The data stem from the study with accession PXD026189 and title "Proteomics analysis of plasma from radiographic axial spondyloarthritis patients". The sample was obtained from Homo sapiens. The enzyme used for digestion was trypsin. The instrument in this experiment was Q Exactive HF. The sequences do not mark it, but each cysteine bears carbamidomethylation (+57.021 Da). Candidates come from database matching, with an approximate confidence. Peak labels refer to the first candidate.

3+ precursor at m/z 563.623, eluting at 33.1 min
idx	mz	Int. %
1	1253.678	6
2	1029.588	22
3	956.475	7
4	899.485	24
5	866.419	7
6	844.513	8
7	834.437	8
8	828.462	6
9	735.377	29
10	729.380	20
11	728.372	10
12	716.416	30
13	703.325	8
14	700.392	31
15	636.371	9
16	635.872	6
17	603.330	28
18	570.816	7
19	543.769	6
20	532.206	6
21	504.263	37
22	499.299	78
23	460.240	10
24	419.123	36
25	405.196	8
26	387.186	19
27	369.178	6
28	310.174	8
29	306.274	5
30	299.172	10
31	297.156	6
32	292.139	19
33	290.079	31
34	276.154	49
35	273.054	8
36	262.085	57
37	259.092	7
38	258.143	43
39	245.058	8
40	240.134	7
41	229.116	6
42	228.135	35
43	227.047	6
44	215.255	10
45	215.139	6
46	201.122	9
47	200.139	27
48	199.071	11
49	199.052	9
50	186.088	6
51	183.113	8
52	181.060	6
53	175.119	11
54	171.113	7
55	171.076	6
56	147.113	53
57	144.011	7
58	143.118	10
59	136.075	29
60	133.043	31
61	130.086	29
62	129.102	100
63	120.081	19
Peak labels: 129.102 -> y1-H2O | 130.086 -> y1-NH3 | 133.043 -> a1 | 147.113 -> y1 | 186.088 -> internal QG | 201.122 -> internal VE-CO | 229.116 -> internal VE | 258.143 -> y2-H2O | 259.092 -> internal EE | 262.085 -> a2 | 276.154 -> y2 | 290.079 -> b2 | 299.172 -> internal LQG | 387.186 -> y3-H2O | 405.196 -> y3 | 419.123 -> b3 | 504.263 -> y4 | 532.206 -> b4 | 543.769 -> b9^2+ | 570.816 -> y10-NH3^2+ | 603.330 -> y5 | 635.872 -> y11^2+ | 636.371 -> y11^2+ isotope | 700.392 -> y12^2+ | 716.416 -> y6 | 844.513 -> y7 | 1029.588 -> y9
Proposed peptides:
- CEELQGQKLVVEEK (0.99)
Mods: only the fixed ones | Molecular formula: C71H121N19O26S | Calculated mass: 1687.8451 Da | Matched intensity: 59% | Backbone bonds with an ion: 11 of 13 | Protein: Properdin (CFP, P27918) | Protein's organism: Homo sapiens | Neutral mass: 1687.847 Da | Stretches of unproven order: C1-E2, G6-Q7